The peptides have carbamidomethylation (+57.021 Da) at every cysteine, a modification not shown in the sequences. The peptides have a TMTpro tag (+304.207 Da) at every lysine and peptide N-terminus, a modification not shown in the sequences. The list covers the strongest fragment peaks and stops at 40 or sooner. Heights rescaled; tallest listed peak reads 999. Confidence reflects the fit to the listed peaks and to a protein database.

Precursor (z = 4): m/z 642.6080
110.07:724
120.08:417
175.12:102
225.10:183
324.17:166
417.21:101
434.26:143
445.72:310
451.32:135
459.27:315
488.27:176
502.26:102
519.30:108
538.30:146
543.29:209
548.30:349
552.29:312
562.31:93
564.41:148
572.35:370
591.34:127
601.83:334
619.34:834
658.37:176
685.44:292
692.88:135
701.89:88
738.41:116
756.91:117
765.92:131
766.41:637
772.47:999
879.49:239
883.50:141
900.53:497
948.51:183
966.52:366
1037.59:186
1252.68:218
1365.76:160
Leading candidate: ENAFLSHVISQHQSLLGNIR
How sure: firm
Calculated monoisotopic mass: 2566.3941 Da; Order not fixed by the main ion series: G17-I19
Identified fragments: 175.12 is y1, 459.27 is y4, 572.35 is y5, 685.44 is y6, 772.47 is y7, 900.53 is y8, 1037.59 is y9, 519.30 is y9++, 1252.68 is y11, 1365.76 is y12, 434.26 is b1, 548.30 is b2, 619.34 is b3, 766.41 is b4, 879.49 is b5, 966.52 is b6, 552.29 is b7++, 601.83 is b8++, 658.37 is b9++, 701.89 is b10++, 765.92 is b11++, 883.50 is y8-NH3, 948.51 is b6-H2O, 543.29 is b7-H2O++, 692.88 is b10-H2O++, 756.91 is b11-H2O++, 591.34 is a3, 738.41 is a4, 225.10 is internal SH, 324.17 is internal SHV, 110.07 is imm H, 120.08 is imm F

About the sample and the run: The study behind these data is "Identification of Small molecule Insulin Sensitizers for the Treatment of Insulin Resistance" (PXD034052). organism=Mus musculus. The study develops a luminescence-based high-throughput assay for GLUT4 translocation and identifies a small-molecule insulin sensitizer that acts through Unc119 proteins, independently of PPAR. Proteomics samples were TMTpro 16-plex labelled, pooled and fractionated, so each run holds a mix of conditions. Recorded for this sample: multiplex: pooled TMTpro-16plex channels of mixed experimental conditions. The protein sample was treated with trypsin for digestion. Fragmentation by HCD; spectra measured on Orbitrap Eclipse.